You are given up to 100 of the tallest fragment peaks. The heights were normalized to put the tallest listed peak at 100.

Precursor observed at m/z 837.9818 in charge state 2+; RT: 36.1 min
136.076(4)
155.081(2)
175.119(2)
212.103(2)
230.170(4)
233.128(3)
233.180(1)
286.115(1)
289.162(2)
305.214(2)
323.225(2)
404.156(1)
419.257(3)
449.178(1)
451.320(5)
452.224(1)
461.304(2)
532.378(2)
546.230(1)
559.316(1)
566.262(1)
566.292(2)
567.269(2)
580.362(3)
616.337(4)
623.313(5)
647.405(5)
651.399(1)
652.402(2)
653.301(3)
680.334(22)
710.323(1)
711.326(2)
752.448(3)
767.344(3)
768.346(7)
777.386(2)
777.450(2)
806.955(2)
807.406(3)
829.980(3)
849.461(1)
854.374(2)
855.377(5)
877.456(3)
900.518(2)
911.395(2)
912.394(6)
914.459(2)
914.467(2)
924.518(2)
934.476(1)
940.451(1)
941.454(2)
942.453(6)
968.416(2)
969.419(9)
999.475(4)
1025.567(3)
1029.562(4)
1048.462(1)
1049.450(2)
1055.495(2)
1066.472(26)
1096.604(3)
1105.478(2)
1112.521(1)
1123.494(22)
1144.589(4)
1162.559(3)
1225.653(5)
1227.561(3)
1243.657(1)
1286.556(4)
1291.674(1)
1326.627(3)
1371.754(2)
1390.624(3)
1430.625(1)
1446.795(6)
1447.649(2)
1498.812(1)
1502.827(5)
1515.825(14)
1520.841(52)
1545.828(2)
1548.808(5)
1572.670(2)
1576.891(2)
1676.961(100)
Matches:
1) VK[TMTpro]DEFTAEK[TMTpro], 80%
Assigned peaks:
y1	451.320
y2	580.362
y3	651.399
y4	752.448
b2	532.378
b3	647.405
tag ion	305.214

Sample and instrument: Organism(s): Rattus norvegicus. Recorded for this sample: material: hippocampus; time: young adult (8 weeks old at start); tmt mix: ethanol gavage and water gavage rats; fraction: 19. Digested with trypsin. For these measurements the instrument was Q Exactive HF.